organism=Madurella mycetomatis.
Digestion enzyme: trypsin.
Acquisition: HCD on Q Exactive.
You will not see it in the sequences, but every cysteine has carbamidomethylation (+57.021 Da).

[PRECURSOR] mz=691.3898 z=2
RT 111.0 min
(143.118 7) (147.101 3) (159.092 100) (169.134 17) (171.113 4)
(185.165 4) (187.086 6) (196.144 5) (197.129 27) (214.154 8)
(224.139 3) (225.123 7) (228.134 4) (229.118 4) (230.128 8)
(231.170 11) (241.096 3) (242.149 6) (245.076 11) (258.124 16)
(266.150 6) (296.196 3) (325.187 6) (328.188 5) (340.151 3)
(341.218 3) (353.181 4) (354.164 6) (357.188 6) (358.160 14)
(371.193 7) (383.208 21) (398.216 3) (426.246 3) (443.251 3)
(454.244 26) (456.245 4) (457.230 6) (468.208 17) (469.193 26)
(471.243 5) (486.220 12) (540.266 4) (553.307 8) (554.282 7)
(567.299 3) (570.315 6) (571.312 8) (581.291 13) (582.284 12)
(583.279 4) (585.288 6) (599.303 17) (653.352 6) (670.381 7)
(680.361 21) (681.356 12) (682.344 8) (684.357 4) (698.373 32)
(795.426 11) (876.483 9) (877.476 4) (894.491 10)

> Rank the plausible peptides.
QLEDLVPVWAVL (99%)

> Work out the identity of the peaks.
231.170: y2, 242.149: b2, 371.193: b3, 486.220: b4, 599.303: b5, 698.373: b6, 795.426: b7, 894.491: b8, 224.139: b2-H2O, 225.123: b2-NH3, 353.181: b3-H2O, 354.164: b3-NH3, 468.208: b4-H2O, 469.193: b4-NH3, 581.291: b5-H2O, 680.361: b6-H2O, 876.483: b8-H2O, 214.154: a2, 571.312: a5, 670.381: a6, 143.118: internal-AV-CO, 169.134: internal-VP-CO, 171.113: internal-AV, 197.129: internal-VP, 229.118: internal-DL, 230.128: internal-WA-CO, 245.076: internal-ED, 258.124: internal-WA, 296.196: internal-VPV, 328.188: internal-DLV, 340.151: internal-LED-H2O, 358.160: internal-LED, 383.208: internal-PVW, 454.244: internal-PVWA, 457.230: internal-EDLV, 471.243: internal-LEDL, 159.092: W immonium